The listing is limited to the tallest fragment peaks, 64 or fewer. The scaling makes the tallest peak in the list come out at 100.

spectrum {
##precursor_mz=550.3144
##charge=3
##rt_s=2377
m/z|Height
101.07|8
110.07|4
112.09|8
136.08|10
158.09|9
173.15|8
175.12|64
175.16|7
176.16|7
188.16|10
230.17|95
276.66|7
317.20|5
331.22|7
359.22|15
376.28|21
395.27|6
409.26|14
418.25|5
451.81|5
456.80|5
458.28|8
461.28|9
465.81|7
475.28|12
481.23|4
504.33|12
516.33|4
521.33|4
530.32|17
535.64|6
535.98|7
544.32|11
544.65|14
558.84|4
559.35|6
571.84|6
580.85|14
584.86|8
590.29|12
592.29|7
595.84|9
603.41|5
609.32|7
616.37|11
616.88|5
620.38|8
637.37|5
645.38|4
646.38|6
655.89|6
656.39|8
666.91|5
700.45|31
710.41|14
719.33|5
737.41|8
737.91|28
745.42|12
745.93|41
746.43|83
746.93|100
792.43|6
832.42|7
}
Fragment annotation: 101.07 (immonium Q), 112.09 (immonium R-NH3), 158.09 (y_1-NH3), 175.12 (y_1), 230.17 (cleaved tag), 331.22 (b_1), 409.26 (b_3^2+), 456.80 (b_4-H2O^2+), 465.81 (b_4^2+), 481.23 (y_8^2+), 521.33 (b_5-H2O^2+), 530.32 (b_5^2+), 544.32 (prec-H2O^3+), 544.65 (prec-H2O^3+ M+1), 571.84 (b_6-H2O^2+), 580.85 (b_6^2+), 590.29 (y_5), 616.37 (b_7^2+), 719.33 (y_6), 737.91 (b_9^2+), 832.42 (y_7)
Interpretation: (tmt)-TK(tmt)ELETAQDR
How sure: 0.99
Molecular formula: C64[13C]8H123N17[15N]2O24
Calculated monoisotopic mass: 1647.9197 Da
Share of listed intensity explained: 39%
Backbone bonds with an ion: 8 of 9
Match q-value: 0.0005
Protein: Nucleoprotein TPR (Tpr, F6ZDS4)
Location: 170-179
Organism: Mus musculus
Order not fixed by the main ion series: Q8-D9

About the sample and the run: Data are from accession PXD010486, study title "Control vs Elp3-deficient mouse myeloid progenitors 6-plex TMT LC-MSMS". The sample material stems from Mus musculus. The sample: material: bone marrow myeloid progenitor cells (Lineage- Sca1- Kit+); genotypes mixed: control (Elp3 floxed) and Elp3-deficient (Elp3 floxed vav-iCre), 3 each. For digestion, trypsin was used. Spectra were acquired on Q Exactive.